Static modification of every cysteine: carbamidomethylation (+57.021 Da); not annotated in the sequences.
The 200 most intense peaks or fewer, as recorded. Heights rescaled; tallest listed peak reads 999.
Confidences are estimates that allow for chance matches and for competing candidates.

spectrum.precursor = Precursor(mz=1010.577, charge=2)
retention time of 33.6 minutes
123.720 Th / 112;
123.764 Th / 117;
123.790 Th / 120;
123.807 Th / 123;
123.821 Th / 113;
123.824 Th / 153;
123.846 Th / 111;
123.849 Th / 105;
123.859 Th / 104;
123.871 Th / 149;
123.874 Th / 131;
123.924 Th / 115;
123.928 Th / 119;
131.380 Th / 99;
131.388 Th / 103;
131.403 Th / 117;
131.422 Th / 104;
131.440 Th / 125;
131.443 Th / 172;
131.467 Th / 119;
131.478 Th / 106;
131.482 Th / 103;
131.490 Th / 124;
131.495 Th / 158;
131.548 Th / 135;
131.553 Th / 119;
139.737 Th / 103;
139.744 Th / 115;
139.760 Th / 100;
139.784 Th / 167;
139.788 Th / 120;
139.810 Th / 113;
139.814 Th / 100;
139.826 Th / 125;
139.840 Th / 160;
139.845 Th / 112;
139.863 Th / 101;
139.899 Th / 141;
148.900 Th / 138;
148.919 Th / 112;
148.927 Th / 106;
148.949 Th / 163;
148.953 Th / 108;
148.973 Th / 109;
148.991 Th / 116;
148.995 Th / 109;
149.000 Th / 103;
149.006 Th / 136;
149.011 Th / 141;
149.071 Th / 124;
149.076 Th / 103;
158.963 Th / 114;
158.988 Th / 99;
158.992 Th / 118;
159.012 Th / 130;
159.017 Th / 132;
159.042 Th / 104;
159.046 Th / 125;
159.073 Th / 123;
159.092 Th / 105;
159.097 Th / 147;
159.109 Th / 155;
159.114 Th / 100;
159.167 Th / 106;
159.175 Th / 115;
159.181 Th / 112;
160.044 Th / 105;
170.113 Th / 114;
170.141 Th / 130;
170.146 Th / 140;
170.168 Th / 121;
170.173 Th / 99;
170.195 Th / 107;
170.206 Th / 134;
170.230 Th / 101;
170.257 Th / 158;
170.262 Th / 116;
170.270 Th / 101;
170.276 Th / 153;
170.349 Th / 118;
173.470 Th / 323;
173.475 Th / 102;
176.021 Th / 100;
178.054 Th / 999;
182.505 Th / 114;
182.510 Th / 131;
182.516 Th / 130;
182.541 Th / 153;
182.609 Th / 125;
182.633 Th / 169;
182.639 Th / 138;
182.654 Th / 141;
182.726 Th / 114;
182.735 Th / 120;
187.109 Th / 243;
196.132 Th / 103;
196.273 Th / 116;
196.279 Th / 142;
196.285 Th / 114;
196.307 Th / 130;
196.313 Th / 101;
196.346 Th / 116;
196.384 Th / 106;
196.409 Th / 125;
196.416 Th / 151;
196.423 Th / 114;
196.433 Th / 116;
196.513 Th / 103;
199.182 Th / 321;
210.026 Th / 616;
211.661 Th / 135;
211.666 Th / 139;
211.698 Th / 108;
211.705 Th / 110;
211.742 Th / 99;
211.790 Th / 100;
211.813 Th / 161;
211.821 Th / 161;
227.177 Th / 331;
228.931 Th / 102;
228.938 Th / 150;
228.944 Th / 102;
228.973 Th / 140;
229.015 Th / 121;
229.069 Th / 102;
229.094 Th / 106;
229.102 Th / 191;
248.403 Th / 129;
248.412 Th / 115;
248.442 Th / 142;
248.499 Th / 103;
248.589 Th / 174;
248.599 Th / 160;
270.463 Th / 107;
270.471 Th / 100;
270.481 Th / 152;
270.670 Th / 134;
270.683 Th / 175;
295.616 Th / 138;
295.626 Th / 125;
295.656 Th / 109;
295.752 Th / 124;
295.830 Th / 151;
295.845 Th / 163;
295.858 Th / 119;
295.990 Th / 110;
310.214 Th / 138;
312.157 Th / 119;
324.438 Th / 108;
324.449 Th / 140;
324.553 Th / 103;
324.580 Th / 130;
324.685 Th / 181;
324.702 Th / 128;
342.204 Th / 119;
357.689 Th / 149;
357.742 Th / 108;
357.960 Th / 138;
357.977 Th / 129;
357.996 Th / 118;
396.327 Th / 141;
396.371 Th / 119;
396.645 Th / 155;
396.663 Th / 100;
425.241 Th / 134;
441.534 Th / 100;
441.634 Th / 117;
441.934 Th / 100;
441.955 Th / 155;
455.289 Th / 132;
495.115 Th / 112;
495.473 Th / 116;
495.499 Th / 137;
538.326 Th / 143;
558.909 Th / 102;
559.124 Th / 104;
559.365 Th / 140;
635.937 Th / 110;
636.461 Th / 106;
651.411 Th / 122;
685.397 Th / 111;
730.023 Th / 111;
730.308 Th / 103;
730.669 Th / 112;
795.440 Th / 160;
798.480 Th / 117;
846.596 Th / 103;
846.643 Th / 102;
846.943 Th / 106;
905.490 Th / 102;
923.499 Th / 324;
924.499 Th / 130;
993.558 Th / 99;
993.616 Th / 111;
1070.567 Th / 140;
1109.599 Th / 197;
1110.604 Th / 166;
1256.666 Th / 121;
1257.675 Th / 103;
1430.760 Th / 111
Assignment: ILIDPVLFPINVDQKQPA
Confidence: more likely than not, 70%
Next best: nothing close
Observed mass: 2019.139 Da
Explained peaks: 187.109: y(2), 1109.599: y(10), 1256.666: y(11), 227.177: b(2), 455.289: b(4), 651.411: b(6), 199.182: a(2), 1110.604: y(10) 13C, 1257.675: y(11) 13C

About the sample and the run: The sample is from Candidatus Kuenenia stuttgartensis. Conditions of this sample: run type: fraction series; strain: CSTR1; material: cell extract; extract: size exclusion fraction F17 (0.5 mL); fraction: F17. Cleavage enzyme: trypsin. Spectra from Orbitrap Fusion, fragmentation method HCD.